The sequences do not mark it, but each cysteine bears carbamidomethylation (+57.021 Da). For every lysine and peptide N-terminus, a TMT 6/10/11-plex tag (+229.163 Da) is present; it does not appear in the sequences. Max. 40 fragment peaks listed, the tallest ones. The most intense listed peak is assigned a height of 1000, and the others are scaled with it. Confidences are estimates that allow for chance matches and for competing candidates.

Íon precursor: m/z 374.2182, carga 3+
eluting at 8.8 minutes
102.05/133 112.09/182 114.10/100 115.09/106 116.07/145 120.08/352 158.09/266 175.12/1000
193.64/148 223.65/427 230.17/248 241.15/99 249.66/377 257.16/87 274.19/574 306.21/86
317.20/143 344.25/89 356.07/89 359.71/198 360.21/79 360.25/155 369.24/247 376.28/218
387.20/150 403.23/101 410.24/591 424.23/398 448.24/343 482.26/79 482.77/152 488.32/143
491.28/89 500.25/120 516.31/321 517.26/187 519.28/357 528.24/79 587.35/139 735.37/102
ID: RFANEVR
Estimated probability: 99%
Monoisotopic mass: 1119.6352 Da; Precursor error: -2.1 ppm; Matched intensity: 49%; Backbone bonds with an ion: 4 of 6; Neutral mass: 1119.633 Da; Residues the ladder does not order: F2-N4
Matched peaks: 102.05 is E immonium; 112.09 is R-NH3 immonium; 120.08 is F immonium; 158.09 is y(1)-NH3; 175.12 is y(1); 193.64 is b(1)^2+; 230.17 is whole tag; 257.16 is y(2)-NH3; 274.19 is y(2); 359.71 is b(4)^2+; 403.23 is y(3); 424.23 is b(5)^2+; 500.25 is y(4)-NH3; 516.31 is b(2)-NH3; 587.35 is b(3)-NH3; 735.37 is y(6)

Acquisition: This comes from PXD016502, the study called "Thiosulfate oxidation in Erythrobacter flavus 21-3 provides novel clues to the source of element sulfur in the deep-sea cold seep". The sample material stems from Qipengyuania flava. The study asks how the cold-seep bacterium Erythrobacter flavus 21-3, which lacks the Sox complex, oxidises thiosulfate and makes zero-valent sulfur. TMT proteomics compared cells grown in 2216E medium with or without 40 mM thiosulfate, harvested at 18 h and 36 h, in three biological replicates. Candidate genes were then tested with knockout mutants. The peptides result from digestion with trypsin. For these measurements the instrument was Q Exactive Plus and fragmentation was done by HCD.